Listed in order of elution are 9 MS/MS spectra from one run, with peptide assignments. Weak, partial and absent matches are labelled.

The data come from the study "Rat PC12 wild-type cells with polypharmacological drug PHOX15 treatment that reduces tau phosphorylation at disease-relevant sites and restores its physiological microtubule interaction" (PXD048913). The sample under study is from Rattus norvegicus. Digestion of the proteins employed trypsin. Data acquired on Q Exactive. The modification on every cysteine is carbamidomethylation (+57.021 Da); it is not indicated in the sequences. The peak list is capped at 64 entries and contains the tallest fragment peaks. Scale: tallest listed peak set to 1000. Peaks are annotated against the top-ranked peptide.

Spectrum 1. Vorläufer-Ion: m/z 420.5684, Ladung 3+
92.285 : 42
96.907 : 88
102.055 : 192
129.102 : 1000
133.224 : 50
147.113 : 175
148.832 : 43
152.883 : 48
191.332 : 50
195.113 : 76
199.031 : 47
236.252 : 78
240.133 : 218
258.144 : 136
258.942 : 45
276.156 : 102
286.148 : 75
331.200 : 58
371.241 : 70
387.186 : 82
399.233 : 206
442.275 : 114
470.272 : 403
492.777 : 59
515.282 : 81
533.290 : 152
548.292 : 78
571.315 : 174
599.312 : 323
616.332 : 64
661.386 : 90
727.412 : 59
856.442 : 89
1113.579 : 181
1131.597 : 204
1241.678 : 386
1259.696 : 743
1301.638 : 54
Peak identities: none made
ID: no reliable match
Neutral mass: 1258.683 Da

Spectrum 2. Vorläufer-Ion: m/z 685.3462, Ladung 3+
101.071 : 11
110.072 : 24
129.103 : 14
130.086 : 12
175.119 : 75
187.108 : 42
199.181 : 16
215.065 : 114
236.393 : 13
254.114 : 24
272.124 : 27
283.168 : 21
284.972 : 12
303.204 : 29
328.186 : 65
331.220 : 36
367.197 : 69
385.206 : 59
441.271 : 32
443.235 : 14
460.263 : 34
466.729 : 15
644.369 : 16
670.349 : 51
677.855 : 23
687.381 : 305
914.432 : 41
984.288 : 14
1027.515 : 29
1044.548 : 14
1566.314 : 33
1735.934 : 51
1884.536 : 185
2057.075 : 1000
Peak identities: none made
ID: none found
Neutral mass: 2053.017 Da

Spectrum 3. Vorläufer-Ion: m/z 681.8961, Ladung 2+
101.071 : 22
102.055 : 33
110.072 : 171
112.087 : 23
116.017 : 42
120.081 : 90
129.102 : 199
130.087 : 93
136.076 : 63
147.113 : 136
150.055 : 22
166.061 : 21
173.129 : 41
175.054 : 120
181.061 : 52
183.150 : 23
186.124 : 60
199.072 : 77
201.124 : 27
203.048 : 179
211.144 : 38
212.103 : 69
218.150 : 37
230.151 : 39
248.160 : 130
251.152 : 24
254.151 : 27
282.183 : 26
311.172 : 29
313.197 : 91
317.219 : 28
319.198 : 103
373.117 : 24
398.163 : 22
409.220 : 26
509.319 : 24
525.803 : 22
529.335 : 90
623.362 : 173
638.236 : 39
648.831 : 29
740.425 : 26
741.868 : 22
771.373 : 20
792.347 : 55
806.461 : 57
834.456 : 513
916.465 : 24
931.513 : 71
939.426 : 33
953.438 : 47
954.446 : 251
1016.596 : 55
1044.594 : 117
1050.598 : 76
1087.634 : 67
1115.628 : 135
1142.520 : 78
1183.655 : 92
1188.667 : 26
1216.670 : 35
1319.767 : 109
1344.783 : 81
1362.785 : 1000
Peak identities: 147.113 -> y1 +K, 248.160 -> y2 +T, 319.198 -> y3 +A, 201.124 -> b2 +TV, 931.513 -> b8, 1044.594 -> b9 +L, 1115.628 -> b10 +A, 1216.670 -> b11 +T, 129.102 -> y1-H2O, 130.087 -> y1-NH3, 230.151 -> y2-H2O, 173.129 -> a2, 1016.596 -> a9, 1087.634 -> a10, 1362.785 -> precursor, 112.087 -> imm R-NH3
ID: TVDIMSRKLATK
Estimated confidence: 0.60
Lower-ranked matches: another sequence or form (confidence 0.40)
Neutral mass: 1361.778 Da

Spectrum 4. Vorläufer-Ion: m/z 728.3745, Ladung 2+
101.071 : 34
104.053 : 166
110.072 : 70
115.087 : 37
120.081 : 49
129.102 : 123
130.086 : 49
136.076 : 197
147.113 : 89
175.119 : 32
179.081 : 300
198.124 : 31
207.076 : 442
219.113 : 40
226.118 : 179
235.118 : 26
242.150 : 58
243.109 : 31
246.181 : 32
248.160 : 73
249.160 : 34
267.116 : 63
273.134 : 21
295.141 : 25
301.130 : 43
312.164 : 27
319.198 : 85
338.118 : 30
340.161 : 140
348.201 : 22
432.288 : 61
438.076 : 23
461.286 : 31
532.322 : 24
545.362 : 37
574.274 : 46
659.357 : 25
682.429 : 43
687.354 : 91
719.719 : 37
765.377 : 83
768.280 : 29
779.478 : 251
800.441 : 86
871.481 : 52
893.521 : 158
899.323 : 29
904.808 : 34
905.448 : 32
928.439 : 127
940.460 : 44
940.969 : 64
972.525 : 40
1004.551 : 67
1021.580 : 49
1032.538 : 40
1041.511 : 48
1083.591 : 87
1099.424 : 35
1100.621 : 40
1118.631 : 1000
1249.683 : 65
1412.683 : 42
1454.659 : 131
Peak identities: none made
ID: unknown
Neutral mass: 1454.734 Da

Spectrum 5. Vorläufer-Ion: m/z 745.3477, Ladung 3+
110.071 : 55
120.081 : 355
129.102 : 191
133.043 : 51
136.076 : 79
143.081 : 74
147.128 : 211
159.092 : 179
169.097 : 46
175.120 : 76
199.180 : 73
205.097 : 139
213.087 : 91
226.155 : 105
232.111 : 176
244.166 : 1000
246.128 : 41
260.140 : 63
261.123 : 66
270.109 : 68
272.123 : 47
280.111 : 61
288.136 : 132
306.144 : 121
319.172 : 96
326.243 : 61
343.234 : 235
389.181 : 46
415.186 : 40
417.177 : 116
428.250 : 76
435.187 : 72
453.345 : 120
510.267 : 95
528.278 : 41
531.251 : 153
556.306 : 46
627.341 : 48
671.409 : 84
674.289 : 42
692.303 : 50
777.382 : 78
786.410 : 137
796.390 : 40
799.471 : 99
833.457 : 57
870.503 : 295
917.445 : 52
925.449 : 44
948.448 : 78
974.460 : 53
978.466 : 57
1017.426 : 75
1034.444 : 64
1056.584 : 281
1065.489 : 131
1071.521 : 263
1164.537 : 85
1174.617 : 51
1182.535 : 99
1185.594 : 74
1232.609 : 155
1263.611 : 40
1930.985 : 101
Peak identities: none made
ID: no peptide assigned
Neutral mass: 2233.021 Da
Seems to contain ions of: FGTEWAQNTIVPK, charge 2, m/z 745.88; its peaks: 205.097 -> b2, 244.166 -> y2, 306.144 -> b3, 343.234 -> y3, 435.187 -> b4, 671.409 -> y6, 692.303 -> b6, 799.471 -> y7, 870.503 -> y8, 1056.584 -> y9

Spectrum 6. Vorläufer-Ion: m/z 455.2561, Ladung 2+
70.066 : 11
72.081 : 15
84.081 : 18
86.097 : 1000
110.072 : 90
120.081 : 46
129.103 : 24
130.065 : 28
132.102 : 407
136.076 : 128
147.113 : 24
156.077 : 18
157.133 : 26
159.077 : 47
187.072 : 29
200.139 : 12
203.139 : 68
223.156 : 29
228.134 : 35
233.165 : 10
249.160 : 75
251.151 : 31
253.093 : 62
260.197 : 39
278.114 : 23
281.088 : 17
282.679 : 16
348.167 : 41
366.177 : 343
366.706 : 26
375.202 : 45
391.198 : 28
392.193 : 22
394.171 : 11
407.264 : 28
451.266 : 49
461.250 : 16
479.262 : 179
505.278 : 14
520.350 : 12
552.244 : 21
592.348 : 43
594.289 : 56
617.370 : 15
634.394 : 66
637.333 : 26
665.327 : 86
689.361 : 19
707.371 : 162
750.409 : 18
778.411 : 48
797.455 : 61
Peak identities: 132.102 -> y1 +L, 203.139 -> y2 +A, 366.177 -> b3 +IDH, 479.262 -> b4 +I, 592.348 -> b5 +L, 707.371 -> b6 +D, 778.411 -> b7 +A, 348.167 -> b3-H2O, 461.250 -> b4-H2O, 689.361 -> b6-H2O, 451.266 -> a4, 159.077 -> internal DA-CO, 187.072 -> internal DA, 223.156 -> internal HI-CO, 251.151 -> internal HI, 253.093 -> internal DH, 86.097 -> imm L/I, 110.072 -> imm H
ID: IDHILDAL
Estimated confidence: 0.75
Lower-ranked matches: another sequence or form (confidence 0.25)
Neutral mass: 908.498 Da
Looks chimeric with: LYNLFLK, charge 2, m/z 455.77; its peaks: 147.113 -> y1, 260.197 -> y2, 391.198 -> b3, 407.264 -> y3, 520.350 -> y4, 634.394 -> y5, 797.455 -> y6

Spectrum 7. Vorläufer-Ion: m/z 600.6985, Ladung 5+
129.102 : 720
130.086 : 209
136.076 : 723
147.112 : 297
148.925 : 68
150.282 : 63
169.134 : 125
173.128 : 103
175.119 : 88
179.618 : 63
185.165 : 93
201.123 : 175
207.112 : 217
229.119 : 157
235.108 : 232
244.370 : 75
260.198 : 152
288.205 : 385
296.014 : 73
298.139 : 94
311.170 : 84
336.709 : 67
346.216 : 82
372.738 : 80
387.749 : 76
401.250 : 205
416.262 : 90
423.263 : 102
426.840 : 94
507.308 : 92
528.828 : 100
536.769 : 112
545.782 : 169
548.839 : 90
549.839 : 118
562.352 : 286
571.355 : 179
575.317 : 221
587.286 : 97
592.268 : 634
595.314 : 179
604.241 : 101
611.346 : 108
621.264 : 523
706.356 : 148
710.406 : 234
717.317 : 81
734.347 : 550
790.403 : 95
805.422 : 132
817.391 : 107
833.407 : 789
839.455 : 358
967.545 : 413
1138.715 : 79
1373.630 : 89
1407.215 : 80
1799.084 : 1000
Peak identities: none made
ID: unknown
Neutral mass: 2998.456 Da

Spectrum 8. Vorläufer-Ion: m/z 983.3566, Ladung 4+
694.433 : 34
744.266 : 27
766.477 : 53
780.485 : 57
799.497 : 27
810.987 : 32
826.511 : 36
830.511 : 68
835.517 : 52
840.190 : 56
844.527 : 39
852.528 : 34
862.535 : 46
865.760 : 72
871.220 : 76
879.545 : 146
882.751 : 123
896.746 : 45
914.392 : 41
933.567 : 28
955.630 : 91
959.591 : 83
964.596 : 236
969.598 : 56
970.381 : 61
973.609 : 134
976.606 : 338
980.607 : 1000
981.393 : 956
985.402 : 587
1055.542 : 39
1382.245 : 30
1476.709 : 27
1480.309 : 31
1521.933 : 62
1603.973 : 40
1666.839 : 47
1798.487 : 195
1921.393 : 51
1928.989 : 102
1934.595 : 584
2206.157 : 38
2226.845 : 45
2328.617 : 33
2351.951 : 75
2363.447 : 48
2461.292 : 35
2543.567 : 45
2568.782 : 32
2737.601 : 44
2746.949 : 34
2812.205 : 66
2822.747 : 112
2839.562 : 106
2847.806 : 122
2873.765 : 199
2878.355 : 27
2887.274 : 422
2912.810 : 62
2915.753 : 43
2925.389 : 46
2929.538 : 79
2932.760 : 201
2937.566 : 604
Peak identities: none made
ID: unknown
Neutral mass: 3929.397 Da

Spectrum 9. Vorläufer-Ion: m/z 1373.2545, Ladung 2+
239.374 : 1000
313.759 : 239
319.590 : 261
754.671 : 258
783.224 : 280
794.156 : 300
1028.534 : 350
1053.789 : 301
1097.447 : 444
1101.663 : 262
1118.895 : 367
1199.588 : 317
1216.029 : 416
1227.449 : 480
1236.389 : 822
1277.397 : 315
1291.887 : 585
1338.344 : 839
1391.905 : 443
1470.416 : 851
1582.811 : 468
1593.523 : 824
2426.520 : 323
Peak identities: none made
ID: no confident match
Neutral mass: 2744.494 Da